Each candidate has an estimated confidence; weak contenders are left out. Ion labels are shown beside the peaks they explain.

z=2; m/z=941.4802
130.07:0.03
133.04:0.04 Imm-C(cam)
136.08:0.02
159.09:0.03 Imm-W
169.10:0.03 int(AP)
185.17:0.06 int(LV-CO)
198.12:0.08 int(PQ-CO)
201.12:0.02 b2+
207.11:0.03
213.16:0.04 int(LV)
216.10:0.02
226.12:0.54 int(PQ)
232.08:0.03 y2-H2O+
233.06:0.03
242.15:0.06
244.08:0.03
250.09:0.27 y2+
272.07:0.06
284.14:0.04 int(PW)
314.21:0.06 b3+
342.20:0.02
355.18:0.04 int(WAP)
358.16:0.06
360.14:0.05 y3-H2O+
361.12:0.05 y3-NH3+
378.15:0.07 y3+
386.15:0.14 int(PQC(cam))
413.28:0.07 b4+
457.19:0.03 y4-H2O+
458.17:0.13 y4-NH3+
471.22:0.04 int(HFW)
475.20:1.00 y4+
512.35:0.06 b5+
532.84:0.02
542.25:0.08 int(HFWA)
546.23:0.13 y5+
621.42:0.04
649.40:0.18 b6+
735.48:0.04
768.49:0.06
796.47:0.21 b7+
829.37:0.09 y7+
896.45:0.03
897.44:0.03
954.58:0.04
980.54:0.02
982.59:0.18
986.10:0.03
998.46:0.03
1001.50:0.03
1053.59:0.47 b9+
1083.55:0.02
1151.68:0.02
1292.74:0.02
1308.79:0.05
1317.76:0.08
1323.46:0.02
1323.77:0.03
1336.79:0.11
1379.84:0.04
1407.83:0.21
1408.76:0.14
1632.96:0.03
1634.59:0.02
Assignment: SLLVVHFWAPWAPQC(cam)A (confident)
PTMs: carbamidomethylation on C15; Chemical formula: C91H128N22O20S; Monoisotopic mass: 1880.9396 Da; Error: +3.3 ppm; Backbone bonds with an ion: 11 of 15; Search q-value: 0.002; Protein match: Glutaredoxin-3 (GLRX3, O76003); Neutral mass: 1880.946 Da; Order taken from the database: S1-L2, W8-A9, P10-W11, C15-A16

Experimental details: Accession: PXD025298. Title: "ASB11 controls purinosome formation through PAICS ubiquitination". This one is from Homo sapiens. SILAC-labelled (Arg10/Lys6 vs light) human kidney cells treated with 1 mM MG132 for 16 h; urea lysis, Lys-C/trypsin digestion, anti-K-ε-GG ubiquitin remnant enrichment, nanoLC-MS/MS on Orbitrap Elite. Sample details: material: kidney cells; treatment: proteasome inhibitor MG132; dose: 1 mM; time: 16 hours; medium: SILAC DMEM with 10% dialyzed fetal bovine serum; extract: K-ε-GG ubiquitin remnant peptide enrichment; method: SILAC (heavy Arg10/Lys6 vs light), Orbitrap Elite; silac mix: ASB11 overexpression (heavy) vs empty vector (light). Digestion of the proteins employed trypsin. Ions fragmented via HCD.